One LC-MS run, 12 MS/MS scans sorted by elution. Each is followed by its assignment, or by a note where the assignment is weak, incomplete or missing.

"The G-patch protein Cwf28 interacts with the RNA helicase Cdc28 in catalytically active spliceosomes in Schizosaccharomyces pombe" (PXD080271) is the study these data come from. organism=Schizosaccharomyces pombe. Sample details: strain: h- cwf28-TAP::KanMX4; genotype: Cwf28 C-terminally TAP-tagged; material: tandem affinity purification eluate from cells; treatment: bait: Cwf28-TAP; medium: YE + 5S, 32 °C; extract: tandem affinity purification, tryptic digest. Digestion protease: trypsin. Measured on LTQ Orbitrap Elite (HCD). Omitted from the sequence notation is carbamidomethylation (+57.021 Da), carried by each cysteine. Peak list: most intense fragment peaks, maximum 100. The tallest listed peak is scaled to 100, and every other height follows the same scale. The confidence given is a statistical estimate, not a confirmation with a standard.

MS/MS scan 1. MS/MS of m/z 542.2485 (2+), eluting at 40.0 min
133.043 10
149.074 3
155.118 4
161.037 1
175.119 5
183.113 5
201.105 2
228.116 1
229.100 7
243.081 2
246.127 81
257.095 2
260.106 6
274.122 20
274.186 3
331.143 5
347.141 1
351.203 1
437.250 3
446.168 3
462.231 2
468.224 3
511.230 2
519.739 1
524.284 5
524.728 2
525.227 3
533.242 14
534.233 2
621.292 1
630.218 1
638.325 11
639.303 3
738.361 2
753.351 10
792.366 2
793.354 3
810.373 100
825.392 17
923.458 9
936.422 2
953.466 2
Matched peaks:
175.119: y1
274.186: y2
437.250: y3
524.284: y4
638.325: y5
753.351: y6
810.373: y7
923.458: y8
462.231: y8^2+
274.122: b2
331.143: b3
446.168: b4
621.292: y5-NH3
792.366: y7-H2O
630.218: b6-NH3
133.043: a1
246.127: a2
533.242: precursor-H2O^2+
Best hit: CLGDNSYVR
Confidence: 0.99
Mods: only the fixed ones; Theoretical neutral mass: 1082.4815 Da; Precursor error: +0.9 ppm; Explained intensity: 78%; Protein match: Pre-mRNA-splicing factor cwf5 (cwf5, O59800); Neutral mass: 1082.482 Da

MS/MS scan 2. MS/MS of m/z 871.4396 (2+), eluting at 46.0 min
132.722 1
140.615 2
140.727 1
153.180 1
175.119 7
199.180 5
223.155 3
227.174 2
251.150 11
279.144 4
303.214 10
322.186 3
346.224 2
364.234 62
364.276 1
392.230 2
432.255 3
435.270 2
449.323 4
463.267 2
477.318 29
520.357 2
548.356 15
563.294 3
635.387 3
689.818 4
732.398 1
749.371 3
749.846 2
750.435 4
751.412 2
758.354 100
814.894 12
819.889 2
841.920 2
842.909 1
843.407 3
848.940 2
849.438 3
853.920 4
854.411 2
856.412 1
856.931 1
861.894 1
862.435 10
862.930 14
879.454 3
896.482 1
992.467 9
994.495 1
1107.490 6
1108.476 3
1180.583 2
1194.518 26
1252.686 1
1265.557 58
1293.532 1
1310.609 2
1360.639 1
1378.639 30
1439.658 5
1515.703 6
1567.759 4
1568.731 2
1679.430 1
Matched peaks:
175.119: y1
303.214: y2
432.255: y3
563.294: y4
749.371: y5
992.467: y7
1107.490: y8
1194.518: y9
1265.557: y10
1378.639: y11
689.818: y11^2+
1515.703: y12
758.354: y12^2+
814.894: y13^2+
227.174: b2
364.234: b3
477.318: b4
548.356: b5
635.387: b6
879.454: b8
1310.609: b11
1439.658: b12
1567.759: b13
1360.639: y11-H2O
749.846: y12-NH3^2+
346.224: b3-H2O
732.398: b7-H2O
199.180: a2
449.323: a4
520.357: a5
862.435: precursor-H2O^2+
862.930: precursor-NH3^2+
223.155: int. IH-CO
251.150: int. IH
322.186: int. HIA
435.270: int. IHIA
Best hit: IIHIASDENWMEKR
Confidence: 0.99
Mods: none; Theoretical neutral mass: 1740.8617 Da; Precursor error: +1.7 ppm; Explained intensity: 89%; Protein match: Pre-mRNA-splicing factor cwf28 (cwf28, O43031); Neutral mass: 1740.865 Da

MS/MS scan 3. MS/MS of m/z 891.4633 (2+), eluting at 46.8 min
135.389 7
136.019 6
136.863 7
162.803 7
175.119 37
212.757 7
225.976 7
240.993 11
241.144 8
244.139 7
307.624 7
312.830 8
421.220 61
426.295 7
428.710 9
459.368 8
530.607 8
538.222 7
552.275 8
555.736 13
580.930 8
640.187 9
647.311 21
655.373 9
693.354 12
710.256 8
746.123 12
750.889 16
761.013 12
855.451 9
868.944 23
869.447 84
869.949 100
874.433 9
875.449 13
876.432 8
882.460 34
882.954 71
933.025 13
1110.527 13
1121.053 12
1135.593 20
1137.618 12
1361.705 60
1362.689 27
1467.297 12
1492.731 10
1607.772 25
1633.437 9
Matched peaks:
175.119: y1
1135.593: y10
1361.705: y12
421.220: b3
647.311: b5
1110.527: b9
655.373: y6-NH3
750.889: y13-NH3^2+
882.460: precursor-H2O^2+
882.954: precursor-NH3^2+
Best hit: TYRPEFTSQPTSLVR
Confidence: 0.90
Mods: none; Theoretical neutral mass: 1780.9108 Da; Precursor error: +0.7 ppm; Explained intensity: 38%; Protein match: Elongator complex protein 3 (elp3, O14023); Neutral mass: 1780.912 Da

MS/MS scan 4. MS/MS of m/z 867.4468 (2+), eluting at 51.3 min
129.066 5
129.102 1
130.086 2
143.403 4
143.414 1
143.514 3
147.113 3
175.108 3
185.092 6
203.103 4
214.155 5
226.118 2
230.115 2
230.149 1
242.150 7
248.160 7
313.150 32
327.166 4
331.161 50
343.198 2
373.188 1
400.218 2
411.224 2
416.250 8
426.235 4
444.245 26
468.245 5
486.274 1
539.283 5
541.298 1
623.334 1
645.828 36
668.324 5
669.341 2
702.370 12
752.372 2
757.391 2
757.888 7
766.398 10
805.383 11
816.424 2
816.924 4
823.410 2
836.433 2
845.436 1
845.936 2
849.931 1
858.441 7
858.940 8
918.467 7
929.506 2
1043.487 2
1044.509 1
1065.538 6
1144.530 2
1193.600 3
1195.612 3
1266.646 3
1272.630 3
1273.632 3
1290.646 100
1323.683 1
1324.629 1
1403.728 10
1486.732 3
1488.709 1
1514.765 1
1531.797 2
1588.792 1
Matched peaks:
147.113: y1
248.160: y2
411.224: y3
468.245: y4
539.283: y5
668.324: y6
805.383: y7
918.467: y8
1065.538: y9
1193.600: y10
1290.646: y11
645.828: y11^2+
1403.728: y12
702.370: y12^2+
1531.797: y13
766.398: y13^2+
816.924: y14^2+
203.103: b2
331.161: b3
444.245: b4
541.298: b5
816.424: b7
929.506: b8
1195.612: b10
1266.646: b11
1486.732: b13
129.102: y1-H2O
130.086: y1-NH3
230.149: y2-H2O
1272.630: y11-H2O
1514.765: y13-NH3
757.391: y13-H2O^2+
757.888: y13-NH3^2+
185.092: b2-H2O
313.150: b3-H2O
426.235: b4-H2O
175.108: a2
416.250: a4
858.441: precursor-H2O^2+
858.940: precursor-NH3^2+
129.066: int. AG
214.155: int. QL-CO
226.118: int. PQ
230.115: int. TQ
242.150: int. QL
343.198: int. TQL
373.188: int. PQF
486.274: int. LPQF
752.372: int. PQFLHE
1273.632: y11-H2O 13C
Best hit: TTQLPQFLHEAGYTK
Confidence: 0.99
Mods: none; Theoretical neutral mass: 1732.8784 Da; Precursor error: +0.4 ppm; Explained intensity: 93%; Protein match: Pre-mRNA-splicing factor ATP-dependent RNA helicase-like protein cdc28 (cdc28, Q10752); Neutral mass: 1732.879 Da

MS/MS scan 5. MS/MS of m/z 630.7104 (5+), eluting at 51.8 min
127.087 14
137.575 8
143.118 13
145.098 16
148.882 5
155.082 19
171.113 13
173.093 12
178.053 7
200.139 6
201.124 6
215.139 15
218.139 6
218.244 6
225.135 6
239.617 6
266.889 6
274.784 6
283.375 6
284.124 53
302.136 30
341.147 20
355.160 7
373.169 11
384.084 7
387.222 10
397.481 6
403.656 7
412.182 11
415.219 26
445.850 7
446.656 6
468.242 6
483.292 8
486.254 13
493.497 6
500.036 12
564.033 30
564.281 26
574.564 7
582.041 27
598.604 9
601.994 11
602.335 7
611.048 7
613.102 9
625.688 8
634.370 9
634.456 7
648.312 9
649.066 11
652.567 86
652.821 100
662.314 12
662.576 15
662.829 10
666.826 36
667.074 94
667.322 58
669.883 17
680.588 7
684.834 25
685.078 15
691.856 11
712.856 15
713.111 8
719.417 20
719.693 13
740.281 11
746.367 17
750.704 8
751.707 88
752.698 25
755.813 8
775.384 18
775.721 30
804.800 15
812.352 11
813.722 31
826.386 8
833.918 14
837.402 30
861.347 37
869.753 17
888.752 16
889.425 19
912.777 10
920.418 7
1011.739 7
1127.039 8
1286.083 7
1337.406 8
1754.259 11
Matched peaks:
691.856: y12^2+
833.918: y14^2+
1127.039: y19^2+
751.707: y19^3+
775.384: y20^3+
813.722: y21^3+
837.402: y22^3+
869.753: y23^3+
888.752: y24^3+
173.093: b2
302.136: b3
415.219: b4
486.254: b5
826.386: b9
155.082: b2-H2O
284.124: b3-H2O
468.242: b5-H2O
145.098: a2
387.222: a4
341.147: int. GPAD
355.160: int. PADA
775.721: y20^3+ 13C
Best hit: ATEIAGPADAPNDFLHFKDQATETSHPIR
Confidence: 0.90
Mods: none; Theoretical neutral mass: 3148.5214 Da; Precursor error: -1.8 ppm; Explained intensity: 30%; Protein match: Pre-mRNA-splicing factor spp42 (spp42, O14187); Neutral mass: 3148.516 Da

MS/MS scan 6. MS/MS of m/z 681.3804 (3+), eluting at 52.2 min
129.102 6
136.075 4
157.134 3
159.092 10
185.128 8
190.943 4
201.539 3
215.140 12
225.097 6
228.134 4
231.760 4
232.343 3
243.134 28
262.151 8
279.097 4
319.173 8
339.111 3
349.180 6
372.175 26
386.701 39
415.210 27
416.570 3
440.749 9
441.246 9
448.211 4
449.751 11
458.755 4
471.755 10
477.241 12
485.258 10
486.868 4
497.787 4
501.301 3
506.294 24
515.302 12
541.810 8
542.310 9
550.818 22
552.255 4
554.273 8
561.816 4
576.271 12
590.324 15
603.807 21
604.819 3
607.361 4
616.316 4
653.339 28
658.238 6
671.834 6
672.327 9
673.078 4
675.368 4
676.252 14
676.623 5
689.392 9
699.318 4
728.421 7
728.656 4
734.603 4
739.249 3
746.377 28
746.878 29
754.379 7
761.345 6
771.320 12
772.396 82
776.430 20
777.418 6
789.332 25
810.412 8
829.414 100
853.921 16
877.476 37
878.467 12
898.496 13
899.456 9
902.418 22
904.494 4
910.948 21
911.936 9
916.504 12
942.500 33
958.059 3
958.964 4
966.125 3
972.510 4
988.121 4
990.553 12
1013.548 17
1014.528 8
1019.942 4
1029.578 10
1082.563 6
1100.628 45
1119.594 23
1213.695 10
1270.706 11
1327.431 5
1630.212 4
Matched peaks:
262.151: y2
319.173: y3
448.211: y4
576.271: y5
772.396: y7
386.701: y7^2+
829.414: y8
415.210: y8^2+
942.500: y9
471.755: y9^2+
1013.548: y10
728.421: b7
916.504: b9
458.755: b9^2+
1029.578: b10
515.302: b10^2+
1100.628: b11
550.818: b11^2+
1213.695: b12
607.361: b12^2+
754.379: y7-H2O
898.496: b9-H2O
449.751: b9-H2O^2+
506.294: b10-H2O^2+
541.810: b11-H2O^2+
542.310: b11-NH3^2+
675.368: precursor-H2O^3+
157.134: int. LA-CO
185.128: int. LA
215.140: int. TL
228.134: int. VQ
Best hit: KTLTANVTSLALGPVQEGSR
Confidence: 0.99
Mods: none; Theoretical neutral mass: 2041.1168 Da; Precursor error: +1.3 ppm; Explained intensity: 46%; Protein match: Pre-mRNA-splicing factor prp12 (prp12, Q9UTT2); Neutral mass: 2041.119 Da
Probable co-eluting peptide: IEELTSVIQSSR, charge 2, m/z 681.37; its peaks: b2 243.134, y3 349.180, b3 372.175, y4 477.241, b4 485.258, y5 590.324, y6 689.392, y8 877.476, y9 990.553, y10 1119.594

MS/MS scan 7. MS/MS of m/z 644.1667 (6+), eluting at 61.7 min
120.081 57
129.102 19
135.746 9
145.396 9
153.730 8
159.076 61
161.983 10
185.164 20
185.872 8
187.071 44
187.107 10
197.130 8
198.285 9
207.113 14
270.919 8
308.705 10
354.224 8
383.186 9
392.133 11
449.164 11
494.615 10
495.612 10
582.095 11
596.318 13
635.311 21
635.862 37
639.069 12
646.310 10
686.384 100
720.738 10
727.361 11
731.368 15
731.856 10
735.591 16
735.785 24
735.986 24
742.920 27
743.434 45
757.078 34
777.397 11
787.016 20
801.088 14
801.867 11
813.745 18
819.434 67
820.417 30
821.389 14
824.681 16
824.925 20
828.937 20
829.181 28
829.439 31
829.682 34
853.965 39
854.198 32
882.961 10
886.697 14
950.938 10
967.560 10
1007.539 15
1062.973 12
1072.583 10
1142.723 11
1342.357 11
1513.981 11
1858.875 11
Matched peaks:
635.862: y10^2+
686.384: y11^2+
742.920: y12^2+
495.612: y12^3+
819.434: y22^3+
187.071: b2
449.164: b4
646.310: b11^2+
731.368: b13^2+
129.102: y1-H2O
159.076: a2
120.081: imm. F
Best hit: DAFDVNQRPTFLGMGAKPVDSELTELDIWKNPKK
Confidence: 0.60
Other possibilities: another sequence or form (prob. 0.40)
Neutral mass: 3858.957 Da

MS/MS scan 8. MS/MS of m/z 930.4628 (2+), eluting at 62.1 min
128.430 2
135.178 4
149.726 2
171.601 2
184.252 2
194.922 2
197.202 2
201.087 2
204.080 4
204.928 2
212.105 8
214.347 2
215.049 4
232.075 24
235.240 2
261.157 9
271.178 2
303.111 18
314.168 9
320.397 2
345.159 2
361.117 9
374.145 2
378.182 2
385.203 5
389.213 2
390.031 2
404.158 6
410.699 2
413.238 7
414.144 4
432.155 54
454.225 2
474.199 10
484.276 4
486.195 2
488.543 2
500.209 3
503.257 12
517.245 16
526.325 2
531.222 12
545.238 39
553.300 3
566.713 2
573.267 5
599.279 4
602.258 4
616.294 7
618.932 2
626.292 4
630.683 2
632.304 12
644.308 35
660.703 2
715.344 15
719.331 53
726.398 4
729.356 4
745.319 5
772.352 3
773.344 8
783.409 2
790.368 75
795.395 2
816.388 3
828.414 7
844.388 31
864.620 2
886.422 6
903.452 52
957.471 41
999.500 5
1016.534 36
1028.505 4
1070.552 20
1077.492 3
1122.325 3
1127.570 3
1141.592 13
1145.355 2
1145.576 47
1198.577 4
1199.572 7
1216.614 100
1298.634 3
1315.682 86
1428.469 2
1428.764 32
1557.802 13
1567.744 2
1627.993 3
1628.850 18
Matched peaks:
261.157: y2
389.213: y3
503.257: y4
632.304: y5
719.331: y6
790.368: y7
903.452: y8
1016.534: y9
1145.576: y10
1216.614: y11
1315.682: y12
1428.764: y13
1557.802: y14
1628.850: y15
232.075: b2
303.111: b3
432.155: b4
545.238: b5
644.308: b6
715.344: b7
844.388: b8
957.471: b9
1070.552: b10
1141.592: b11
772.352: y7-H2O
773.344: y7-NH3
886.422: y8-NH3
999.500: y9-NH3
1127.570: y10-H2O
414.144: b4-H2O
626.292: b6-H2O
204.080: a2
404.158: a4
517.245: a5
816.388: a8
201.087: int. AE
314.168: int. AEI
361.117: int. CAE
413.238: int. AEIV
474.199: int. CAEI
486.195: int. ENQN
Best hit: ACAEIVAELIASENQNK
Confidence: 0.99
Mods: only the fixed ones; Theoretical neutral mass: 1858.9095 Da; Precursor error: +0.8 ppm; Explained intensity: 85%; Protein match: Elongator complex protein 3 (elp3, O14023); Neutral mass: 1858.911 Da

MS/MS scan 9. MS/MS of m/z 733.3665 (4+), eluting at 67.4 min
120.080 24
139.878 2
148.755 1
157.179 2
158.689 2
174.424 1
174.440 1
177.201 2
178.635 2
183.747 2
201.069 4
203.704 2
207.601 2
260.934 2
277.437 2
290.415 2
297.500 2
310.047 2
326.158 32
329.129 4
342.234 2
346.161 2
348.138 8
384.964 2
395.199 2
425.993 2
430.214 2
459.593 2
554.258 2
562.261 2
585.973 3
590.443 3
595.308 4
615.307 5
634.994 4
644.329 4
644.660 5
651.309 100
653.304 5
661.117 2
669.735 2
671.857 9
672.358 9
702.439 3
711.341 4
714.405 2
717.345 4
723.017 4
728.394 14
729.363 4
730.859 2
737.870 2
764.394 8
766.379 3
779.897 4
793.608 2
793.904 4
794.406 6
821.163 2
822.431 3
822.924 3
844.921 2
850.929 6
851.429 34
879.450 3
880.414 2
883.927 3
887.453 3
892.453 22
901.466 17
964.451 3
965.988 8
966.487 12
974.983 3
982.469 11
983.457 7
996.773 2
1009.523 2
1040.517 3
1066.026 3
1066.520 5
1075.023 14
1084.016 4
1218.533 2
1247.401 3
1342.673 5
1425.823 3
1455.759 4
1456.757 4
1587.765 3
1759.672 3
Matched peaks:
554.258: y4
651.309: y5
326.158: y5^2+
764.394: y6
851.429: y7
982.469: y8
395.199: b4
615.307: b11^2+
671.857: b12^2+
1455.759: b13
728.394: b13^2+
793.904: b14^2+
822.431: b15^2+
850.929: b16^2+
901.466: b17^2+
974.983: b18^2+
1040.517: b19^2+
1084.016: b20^2+
723.017: b20^3+
964.451: y8-H2O
892.453: b17-H2O^2+
965.988: b18-H2O^2+
966.487: b18-NH3^2+
1075.023: b20-H2O^2+
120.080: imm. F
672.358: b12^2+ 13C
794.406: b14^2+ 13C
1456.757: b13 13C
Best hit: SLGHTVDKVEYIIMGGTFMSLPESYR
Confidence: 0.99
Mods: none; Theoretical neutral mass: 2929.4354 Da; Precursor error: +0.5 ppm; Explained intensity: 68%; Protein match: Elongator complex protein 3 (elp3, O14023); Neutral mass: 2929.437 Da

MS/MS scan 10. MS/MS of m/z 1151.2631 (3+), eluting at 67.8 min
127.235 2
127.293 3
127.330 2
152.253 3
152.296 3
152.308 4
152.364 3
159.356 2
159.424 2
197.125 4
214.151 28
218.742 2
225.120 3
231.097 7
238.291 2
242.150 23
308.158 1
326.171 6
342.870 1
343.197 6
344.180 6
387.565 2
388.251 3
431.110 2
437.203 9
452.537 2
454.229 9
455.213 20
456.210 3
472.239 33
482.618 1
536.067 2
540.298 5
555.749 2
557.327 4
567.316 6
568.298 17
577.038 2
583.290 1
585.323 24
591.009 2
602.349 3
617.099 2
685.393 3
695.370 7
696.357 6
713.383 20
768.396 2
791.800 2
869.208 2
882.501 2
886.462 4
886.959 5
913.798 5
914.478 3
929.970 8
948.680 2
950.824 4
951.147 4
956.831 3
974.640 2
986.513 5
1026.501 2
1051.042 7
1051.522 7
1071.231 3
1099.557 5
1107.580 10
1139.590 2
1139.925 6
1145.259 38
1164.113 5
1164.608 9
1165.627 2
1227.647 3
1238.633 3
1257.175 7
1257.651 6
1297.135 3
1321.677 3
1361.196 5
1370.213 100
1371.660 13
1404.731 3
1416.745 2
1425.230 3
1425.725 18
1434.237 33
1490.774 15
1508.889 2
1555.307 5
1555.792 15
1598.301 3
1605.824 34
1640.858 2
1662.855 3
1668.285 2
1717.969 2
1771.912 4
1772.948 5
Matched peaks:
388.251: y3
1099.557: y9
1227.647: y10
1771.912: y14
886.462: y14^2+
929.970: y15^2+
986.513: y16^2+
1051.042: y17^2+
1107.580: y18^2+
1164.113: y19^2+
1257.175: y20^2+
1321.677: y21^2+
1370.213: y22^2+
1434.237: y23^2+
1490.774: y24^2+
1555.307: y25^2+
1605.824: y26^2+
242.150: b2
343.197: b3
472.239: b4
585.323: b5
713.383: b6
1238.633: b10
1361.196: y22-H2O^2+
1425.230: y23-H2O^2+
1425.725: y23-NH3^2+
225.120: b2-NH3
326.171: b3-NH3
454.229: b4-H2O
455.213: b4-NH3
567.316: b5-H2O
568.298: b5-NH3
695.370: b6-H2O
696.357: b6-NH3
1662.855: b14-H2O
214.151: a2
557.327: a5
1145.259: precursor-H2O^3+
231.097: int. TE
344.180: int. ITE
768.396: int. PEWLLE
886.959: y14^2+ 13C
1164.608: y19^2+ 13C
Best hit: QITEIQPEWLLEISPHYFKPENIEELQK
Confidence: 0.99
Mods: none; Theoretical neutral mass: 3450.7711 Da; Precursor error: -1.1 ppm; Explained intensity: 76%; Protein match: Pre-mRNA-splicing factor ATP-dependent RNA helicase-like protein cdc28 (cdc28, Q10752); Neutral mass: 3450.767 Da

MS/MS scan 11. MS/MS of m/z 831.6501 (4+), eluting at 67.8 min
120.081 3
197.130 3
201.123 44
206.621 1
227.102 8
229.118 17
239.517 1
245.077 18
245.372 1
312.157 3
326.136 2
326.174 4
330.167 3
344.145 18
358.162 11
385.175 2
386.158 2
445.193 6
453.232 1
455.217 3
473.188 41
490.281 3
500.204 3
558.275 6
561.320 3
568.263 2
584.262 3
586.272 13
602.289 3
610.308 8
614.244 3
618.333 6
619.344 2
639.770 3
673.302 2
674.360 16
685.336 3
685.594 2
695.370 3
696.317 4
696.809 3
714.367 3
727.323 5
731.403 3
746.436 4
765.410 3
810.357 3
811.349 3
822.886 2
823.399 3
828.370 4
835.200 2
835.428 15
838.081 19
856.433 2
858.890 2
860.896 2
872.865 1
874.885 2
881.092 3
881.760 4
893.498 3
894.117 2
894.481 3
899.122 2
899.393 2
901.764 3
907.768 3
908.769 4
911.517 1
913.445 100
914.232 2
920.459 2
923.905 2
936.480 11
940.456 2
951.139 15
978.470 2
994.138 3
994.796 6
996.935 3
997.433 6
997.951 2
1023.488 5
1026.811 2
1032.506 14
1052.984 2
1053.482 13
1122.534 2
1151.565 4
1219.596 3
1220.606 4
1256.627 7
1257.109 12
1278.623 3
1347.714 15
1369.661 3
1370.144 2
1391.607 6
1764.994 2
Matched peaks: none made
Best hit: no peptide assigned
Neutral mass: 3322.571 Da

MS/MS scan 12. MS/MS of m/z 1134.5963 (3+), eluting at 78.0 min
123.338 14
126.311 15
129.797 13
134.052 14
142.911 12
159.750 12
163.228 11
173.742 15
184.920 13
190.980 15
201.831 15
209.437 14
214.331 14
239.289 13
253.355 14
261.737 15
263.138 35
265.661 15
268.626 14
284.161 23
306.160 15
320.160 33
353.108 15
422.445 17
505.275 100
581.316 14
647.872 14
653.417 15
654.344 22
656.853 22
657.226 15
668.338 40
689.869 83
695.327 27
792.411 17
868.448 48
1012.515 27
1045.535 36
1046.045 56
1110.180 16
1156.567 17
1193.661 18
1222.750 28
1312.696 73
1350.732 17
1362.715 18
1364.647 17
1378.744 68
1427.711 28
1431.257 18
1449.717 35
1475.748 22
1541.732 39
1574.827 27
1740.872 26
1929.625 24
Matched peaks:
505.275: y4
668.338: y5
868.448: y7
1312.696: y11
656.853: y11^2+
1740.872: y15
1012.515: y18^2+
1193.661: b11
1378.744: b13
1574.827: b15
1350.732: a13
284.161: int. PVS
Best hit: FPAPTPLLDLQNAPVSSLNNPSFISLYPNFK
Confidence: 0.90
Mods: none; Theoretical neutral mass: 3400.7707 Da; Precursor error: -1.1 ppm; Explained intensity: 35%; Protein match: Pre-mRNA-splicing factor brr2 (brr2, Q9UT24); Neutral mass: 3400.767 Da